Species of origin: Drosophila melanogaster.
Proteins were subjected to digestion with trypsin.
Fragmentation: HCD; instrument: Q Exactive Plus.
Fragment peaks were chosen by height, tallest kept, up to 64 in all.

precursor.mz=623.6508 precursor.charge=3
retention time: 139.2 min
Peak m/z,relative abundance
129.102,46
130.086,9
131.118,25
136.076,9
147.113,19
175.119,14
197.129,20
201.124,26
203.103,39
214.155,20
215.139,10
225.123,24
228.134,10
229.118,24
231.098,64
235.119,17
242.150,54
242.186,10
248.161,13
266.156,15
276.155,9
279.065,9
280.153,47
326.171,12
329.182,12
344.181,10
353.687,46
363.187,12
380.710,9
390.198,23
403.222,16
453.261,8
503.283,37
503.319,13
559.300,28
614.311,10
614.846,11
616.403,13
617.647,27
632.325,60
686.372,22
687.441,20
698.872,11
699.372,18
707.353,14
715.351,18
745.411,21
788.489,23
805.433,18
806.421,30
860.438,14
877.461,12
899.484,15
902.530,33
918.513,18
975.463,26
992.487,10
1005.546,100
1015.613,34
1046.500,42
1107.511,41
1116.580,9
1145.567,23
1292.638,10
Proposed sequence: QLTPHFVADDIELNEK, probability 99%
Molecular formula: C83H129N21O28
Calculated mass: 1867.9316 Da
Matched intensity: 60%
Backbone bonds with an ion: 13 of 15
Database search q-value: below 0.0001
From protein: E3 ubiquitin-protein ligase listerin (Ltn1, Q9VW09)
Observed mass: 1867.931 Da
Residues whose order the peaks leave open: Q1-L2, T3-P4
Fragment ions:
- 147.113: y1+
- 276.155: y2+
- 390.198: y3+
- 503.283: y4+
- 632.325: y5+
- 745.411: y6+
- 860.438: y7+
- 975.463: y8+
- 1046.500: y9+
- 1145.567: y10+
- 1292.638: y11+
- 715.351: y12++
- 242.150: b2+
- 129.102: y1-H2O+
- 130.086: y1-NH3+
- 614.311: y5-H2O+
- 225.123: b2-NH3+
- 326.171: b3-NH3+
- 559.300: b5-H2O+
- 280.153: b5-H2O++
- 707.353: b6-NH3+
- 353.687: b6-H2O++
- 805.433: b7-H2O+
- 806.421: b7-NH3+
- 403.222: b7-H2O++
- 877.461: b8-NH3+
- 992.487: b9-NH3+
- 1107.511: b10-NH3+
- 214.155: a2+
- 617.647: p-H2O+++
- 197.129: internal-LT-H2O
- 201.124: internal-DI-CO
- 215.139: internal-LT
- 228.134: internal-LN
- 229.118: internal-DI
- 235.119: internal-PH
Likely also present: LQSLDTLIDTK (2+, m/z 623.85): y2+ 248.161, b3+ 329.182, y3+ 363.187, y8+ 918.513, y9+ 1005.546